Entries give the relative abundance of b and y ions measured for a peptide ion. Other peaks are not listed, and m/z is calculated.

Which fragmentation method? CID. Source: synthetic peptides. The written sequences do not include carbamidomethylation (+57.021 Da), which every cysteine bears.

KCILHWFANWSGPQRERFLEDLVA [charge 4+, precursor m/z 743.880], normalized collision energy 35
218.125 [0.001] b5^3+
258.154 [0.003] b4^2+
280.151 [0.001] b6^3+
289.133 [0.005] b2
302.207 [0.004] y3
326.684 [0.016] b5^2+
329.174 [0.003] b7^3+
390.867 [0.002] b9^3+
402.217 [0.004] b3
417.234 [0.004] y4
419.723 [0.051] b6^2+
452.894 [0.003] b10^3+
459.249 [0.003] y11^3+
491.600 [0.004] y12^3+
493.257 [0.059] b7^2+
510.607 [0.004] y13^3+
515.301 [0.025] b4
528.776 [0.025] b8^2+
533.263 [0.003] b13^3+
539.618 [0.007] y14^3+
546.277 [0.006] y5
546.290 [0.006] y9^2+
585.797 [0.017] b9^2+
601.644 [0.011] y15^3+
624.341 [0.019] y10^2+
639.659 [0.018] y16^3+
652.360 [0.116] b5
659.361 [0.016] y6
663.338 [0.013] y17^3+
678.837 [0.067] b10^2+
688.370 [0.026] y11^2+
712.360 [0.028] y18^3+
722.353 [1.000] b11^2+
736.896 [0.007] y12^2+
765.407 [0.043] y13^2+
774.387 [0.015] y19^3+
799.390 [0.015] b13^2+
806.429 [0.003] y7
808.923 [0.061] y14^2+
809.748 [0.080] b19^3+
820.073 [0.032] y20^3+
838.439 [0.014] b6
852.762 [0.030] b20^3+
857.768 [0.022] y21^3+
863.420 [0.005] b14^2+
895.463 [0.028] y22^3+
901.963 [0.045] y15^2+
941.470 [0.011] b15^2+
948.806 [0.299] y23^3+
958.984 [0.133] y16^2+
961.822 [0.467] b23^3+
962.531 [0.571] y8
985.508 [0.025] b7
994.503 [0.231] y17^2+
1056.545 [0.011] b8
1068.037 [0.204] y18^2+
1091.573 [0.003] y9
1157.576 [0.005] b18^2+
1161.077 [0.067] y19^2+
1170.588 [0.007] b9
1229.606 [0.010] y20^2+
1247.674 [0.002] y10
1278.640 [0.001] b20^2+
1336.153 [0.002] b21^2+
1342.690 [0.001] y22^2+
1356.667 [0.001] b10
1375.733 [0.001] y11
1443.699 [0.001] b11
1500.720 [0.001] b12
1616.839 [0.001] y14

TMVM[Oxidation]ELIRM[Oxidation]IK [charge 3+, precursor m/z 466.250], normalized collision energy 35
147.113 [0.020] y1
204.120 [0.004] y3^2+
233.095 [0.136] b2
260.197 [0.019] y2
282.170 [0.009] y4^2+
332.164 [0.019] b3
395.254 [0.001] y6^2+
407.232 [0.025] y3
459.776 [0.121] y7^2+
479.199 [0.002] b4
533.293 [0.192] y8^2+
563.333 [0.018] y4
569.277 [0.030] b9^2+
582.828 [1.000] y9^2+
608.242 [0.005] b5
625.819 [0.014] b10^2+
648.348 [0.085] y10^2+
676.417 [0.004] y5
721.326 [0.033] b6
834.410 [0.001] b7

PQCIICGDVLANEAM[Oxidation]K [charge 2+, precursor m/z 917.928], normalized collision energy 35
294.148 [0.030] y2
365.185 [0.065] y3
386.149 [0.267] b3
446.234 [0.011] y8^2+
494.228 [0.075] y4
499.233 [0.303] b4
532.258 [0.006] y10^2+
608.271 [0.228] y5
612.273 [0.315] y11^2+
612.317 [0.315] b5
668.815 [0.023] y12^2+
679.308 [0.454] y6
725.357 [0.013] y13^2+
772.348 [0.219] b6
792.392 [0.385] y7
805.373 [0.052] y14^2+
829.370 [0.048] b7
869.402 [0.050] y15^2+
891.460 [0.334] y8
944.396 [0.281] b8
1006.487 [0.104] y9
1043.465 [0.233] b9
1063.509 [0.606] y10
1156.549 [0.289] b10
1223.539 [1.000] y11
1227.586 [0.191] b11
1336.624 [0.664] y12
1341.629 [0.089] b12
1449.708 [0.199] y13
1470.672 [0.108] b13
1541.709 [0.059] b14
1609.738 [0.294] y14
1688.744 [0.033] b15

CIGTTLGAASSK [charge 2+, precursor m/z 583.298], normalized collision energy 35
234.145 [0.062] y2
274.122 [0.273] b2
317.182 [0.010] y7^2+
321.177 [0.075] y3
331.143 [0.091] b3
367.706 [0.009] y8^2+
392.214 [0.051] y4
418.230 [0.019] y9^2+
432.191 [0.099] b4
463.251 [0.059] y5
503.282 [0.041] y11^2+
520.273 [0.336] y6
533.239 [0.078] b5
633.357 [0.120] y7
646.323 [0.125] b6
734.404 [0.199] y8
774.381 [0.059] b8
835.452 [0.170] y9
845.419 [0.040] b9
892.473 [1.000] y10
932.451 [0.043] b10
1005.557 [0.003] y11
1019.483 [0.072] b11

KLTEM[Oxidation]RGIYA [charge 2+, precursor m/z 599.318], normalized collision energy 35
242.186 [0.101] b2
253.118 [0.175] y2
290.166 [0.005] y5^2+
310.160 [0.002] b5^2+
343.234 [0.032] b3
363.684 [0.003] y6^2+
366.202 [0.007] y3
388.210 [0.017] b6^2+
416.721 [0.024] b7^2+
423.224 [0.009] y4
428.205 [0.009] y7^2+
472.277 [0.118] b4
473.263 [0.653] b8^2+
478.729 [0.015] y8^2+
535.271 [0.040] y9^2+
554.795 [1.000] b9^2+
579.325 [0.043] y5
619.312 [0.007] b5
726.360 [0.299] y6
775.413 [0.040] b6
832.435 [0.021] b7
855.403 [0.124] y7
945.519 [0.176] b8
956.451 [0.627] y8
1069.535 [0.439] y9
1108.582 [0.002] b9

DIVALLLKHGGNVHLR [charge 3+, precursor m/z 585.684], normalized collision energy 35
175.119 [0.008] y1
213.135 [0.007] y3^2+
229.118 [0.113] b2
288.203 [0.014] y2
319.690 [0.004] y5^2+
328.187 [0.089] b3
348.201 [0.010] y6^2+
376.712 [0.042] y7^2+
399.224 [0.098] b4
425.262 [0.041] y3
445.241 [0.145] y8^2+
502.319 [0.038] b9^2+
509.289 [0.106] y9^2+
512.308 [0.087] b5
524.330 [0.028] y4
530.829 [0.041] b10^2+
559.340 [0.043] b11^2+
565.831 [0.267] y10^2+
616.362 [0.025] b12^2+
622.373 [0.233] y11^2+
625.392 [0.061] b6
638.373 [0.028] y5
665.896 [0.014] b13^2+
678.915 [0.397] y12^2+
695.395 [0.037] y6
714.433 [0.847] y13^2+
734.425 [0.018] b14^2+
738.476 [0.040] b7
752.416 [0.104] y7
763.968 [1.000] y14^2+
790.967 [0.037] b15^2+
820.510 [0.007] y15^2+
866.571 [0.007] b8
889.475 [0.079] y8
1003.630 [0.007] b9
1017.570 [0.010] y9
1060.651 [0.002] b10
1117.673 [0.001] b11
1130.654 [0.003] y10
1231.716 [0.001] b12
1330.784 [0.001] b13

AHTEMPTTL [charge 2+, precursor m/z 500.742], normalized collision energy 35
209.103 [0.022] b2
220.100 [0.019] b4^2+
233.150 [0.212] y2
285.621 [0.001] b5^2+
310.151 [0.008] b3
334.147 [0.024] b6^2+
334.197 [0.024] y3
431.250 [0.960] y4
435.195 [0.601] b8^2+
439.194 [0.056] b4
465.223 [0.024] y8^2+
562.291 [0.050] y5
570.234 [1.000] b5
667.287 [0.031] b6
691.333 [0.004] y6
768.334 [0.411] b7
792.381 [0.012] y7
869.382 [0.441] b8
929.440 [0.001] y8

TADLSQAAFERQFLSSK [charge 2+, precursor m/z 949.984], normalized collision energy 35
288.119 [0.039] b3
321.177 [0.107] y3
401.203 [0.021] b4
434.261 [0.069] y4
488.235 [0.029] b5
571.304 [0.008] y9^2+
581.329 [0.090] y5
606.822 [0.012] y10^2+
616.294 [0.029] b6
642.341 [0.028] y11^2+
659.823 [0.030] b12^2+
687.331 [0.053] b7
706.370 [0.074] y12^2+
709.388 [0.057] y6
733.357 [0.060] b13^2+
749.886 [0.153] y13^2+
758.368 [0.043] b8
789.899 [0.040] b14^2+
806.428 [1.000] y14^2+
833.415 [0.036] b15^2+
863.942 [0.257] y15^2+
865.489 [0.350] y7
876.931 [0.060] b16^2+
899.460 [0.053] y16^2+
905.436 [0.090] b9
994.532 [0.169] y8
1034.479 [0.030] b10
1141.600 [0.334] y9
1190.580 [0.135] b11
1212.637 [0.371] y10
1283.674 [0.292] y11
1318.639 [0.154] b12
1411.733 [0.105] y12
1465.707 [0.195] b13
1498.765 [0.113] y13
1578.791 [0.500] b14
1611.849 [0.006] y14
1665.823 [0.167] b15
1726.876 [0.008] y15
1752.855 [0.074] b16

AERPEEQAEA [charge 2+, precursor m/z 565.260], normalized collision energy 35
201.087 [0.113] b2
219.098 [0.018] y2
290.135 [0.025] y3
357.188 [0.097] b3
418.193 [0.034] y4
420.696 [0.015] b7^2+
454.241 [0.015] b4
456.215 [0.085] b8^2+
465.220 [0.057] y8^2+
520.736 [1.000] b9^2+
529.741 [0.041] y9^2+
547.236 [0.131] y5
583.283 [0.043] b5
676.278 [0.003] y6
712.326 [0.048] b6
773.331 [0.087] y7
840.385 [0.070] b7
911.422 [0.148] b8
929.432 [0.011] y8
1040.464 [0.005] b9

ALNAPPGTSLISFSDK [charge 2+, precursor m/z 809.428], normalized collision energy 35
262.140 [0.001] y2
299.171 [0.027] b3
349.172 [0.008] y3
370.208 [0.072] b4
467.261 [0.011] b5
496.240 [0.010] y4
499.264 [0.001] y9^2+
527.774 [0.001] y10^2+
564.314 [0.001] b6
576.301 [0.003] y11^2+
583.272 [0.049] y5
621.336 [0.003] b7
624.827 [0.333] y12^2+
660.346 [0.025] y13^2+
696.356 [1.000] y6
717.367 [0.031] y14^2+
722.383 [0.010] b8
773.909 [0.005] y15^2+
809.415 [0.001] b9
809.440 [0.001] y7
896.472 [0.018] y8
922.499 [0.004] b10
997.520 [0.006] y9
1035.583 [0.025] b11
1054.542 [0.005] y10
1122.615 [0.007] b12
1151.594 [0.051] y11
1248.647 [0.355] y12
1269.684 [0.006] b13
1319.684 [0.022] y13
1356.716 [0.002] b14
1433.727 [0.003] y14
1471.743 [0.002] b15

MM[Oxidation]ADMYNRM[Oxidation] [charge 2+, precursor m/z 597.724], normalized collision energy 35
279.083 [0.285] b2
300.134 [0.005] y4^2+
322.154 [0.084] y2
350.120 [0.125] b3
423.168 [0.006] y6^2+
436.197 [0.281] y3
458.686 [0.009] y7^2+
465.147 [0.212] b4
515.201 [0.097] b8^2+
532.204 [0.266] y8^2+
596.188 [0.001] b5
599.261 [0.002] y4
730.301 [0.307] y5
759.251 [0.091] b6
845.328 [0.340] y6
873.294 [0.035] b7
916.365 [1.000] y7
1029.395 [0.111] b8
1063.401 [0.043] y8

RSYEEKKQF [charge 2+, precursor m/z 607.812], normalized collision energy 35
294.145 [0.117] y2
340.192 [0.001] y5^2+
397.196 [0.001] b6^2+
407.204 [0.010] b3
422.240 [0.153] y3
461.243 [0.205] b7^2+
486.245 [0.003] y7^2+
525.272 [1.000] b8^2+
529.761 [0.017] y8^2+
536.246 [0.145] b4
550.335 [0.097] y4
665.289 [0.224] b5
679.377 [0.044] y5
793.384 [0.353] b6
921.479 [0.532] b7
971.483 [0.007] y7
1049.537 [0.003] b8
1058.515 [0.012] y8